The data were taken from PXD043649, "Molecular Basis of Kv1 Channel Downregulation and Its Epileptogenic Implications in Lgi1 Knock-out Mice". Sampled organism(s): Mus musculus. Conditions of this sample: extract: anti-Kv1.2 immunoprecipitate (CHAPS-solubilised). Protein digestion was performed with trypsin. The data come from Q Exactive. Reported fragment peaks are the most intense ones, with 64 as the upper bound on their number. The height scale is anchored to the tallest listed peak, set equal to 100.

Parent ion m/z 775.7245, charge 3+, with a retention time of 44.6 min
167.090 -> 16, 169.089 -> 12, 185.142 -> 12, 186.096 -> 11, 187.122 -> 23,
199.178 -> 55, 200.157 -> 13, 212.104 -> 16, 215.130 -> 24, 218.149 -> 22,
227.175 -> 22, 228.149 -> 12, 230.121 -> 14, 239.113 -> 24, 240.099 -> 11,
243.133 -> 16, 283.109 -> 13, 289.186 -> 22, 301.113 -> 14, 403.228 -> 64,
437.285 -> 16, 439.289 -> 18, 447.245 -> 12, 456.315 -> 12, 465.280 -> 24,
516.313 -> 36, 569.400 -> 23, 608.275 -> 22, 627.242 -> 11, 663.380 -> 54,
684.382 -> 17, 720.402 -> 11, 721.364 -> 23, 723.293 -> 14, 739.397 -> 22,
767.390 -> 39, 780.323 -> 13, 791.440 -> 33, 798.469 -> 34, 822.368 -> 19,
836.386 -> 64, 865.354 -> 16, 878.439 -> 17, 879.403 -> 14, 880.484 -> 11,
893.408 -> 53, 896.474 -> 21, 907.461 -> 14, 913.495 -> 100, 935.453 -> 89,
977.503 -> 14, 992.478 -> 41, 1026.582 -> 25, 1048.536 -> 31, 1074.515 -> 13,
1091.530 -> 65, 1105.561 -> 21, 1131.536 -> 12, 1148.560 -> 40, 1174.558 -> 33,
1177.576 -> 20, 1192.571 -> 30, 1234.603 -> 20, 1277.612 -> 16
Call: unidentified
Neutral mass: 2324.152 Da